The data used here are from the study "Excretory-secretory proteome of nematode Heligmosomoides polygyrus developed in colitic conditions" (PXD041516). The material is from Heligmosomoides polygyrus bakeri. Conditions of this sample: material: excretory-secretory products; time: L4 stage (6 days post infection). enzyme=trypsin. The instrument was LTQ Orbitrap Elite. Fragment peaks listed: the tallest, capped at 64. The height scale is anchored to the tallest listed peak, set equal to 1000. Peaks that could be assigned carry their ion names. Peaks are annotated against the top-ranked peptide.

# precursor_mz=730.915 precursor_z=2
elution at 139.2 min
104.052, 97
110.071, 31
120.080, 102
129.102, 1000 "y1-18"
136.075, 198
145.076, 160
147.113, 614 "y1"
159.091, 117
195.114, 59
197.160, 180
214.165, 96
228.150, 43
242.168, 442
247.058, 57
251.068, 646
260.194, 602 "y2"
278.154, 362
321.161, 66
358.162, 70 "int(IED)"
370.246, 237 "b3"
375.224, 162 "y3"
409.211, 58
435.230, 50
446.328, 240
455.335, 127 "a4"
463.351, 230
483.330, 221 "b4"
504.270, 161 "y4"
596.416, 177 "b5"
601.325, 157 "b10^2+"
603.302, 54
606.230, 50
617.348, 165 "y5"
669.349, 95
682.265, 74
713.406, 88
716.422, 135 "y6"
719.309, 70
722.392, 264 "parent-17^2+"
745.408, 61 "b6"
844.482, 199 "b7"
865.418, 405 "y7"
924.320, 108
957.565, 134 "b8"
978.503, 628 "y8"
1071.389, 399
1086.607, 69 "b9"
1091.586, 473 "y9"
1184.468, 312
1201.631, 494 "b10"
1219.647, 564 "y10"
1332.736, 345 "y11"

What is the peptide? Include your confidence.
KLQIIC[+45.9877]VIEDLK
Conf.: very high
Competing matches: -

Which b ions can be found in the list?
b3, b4, b5, b6, b7, b8, b9 and b10.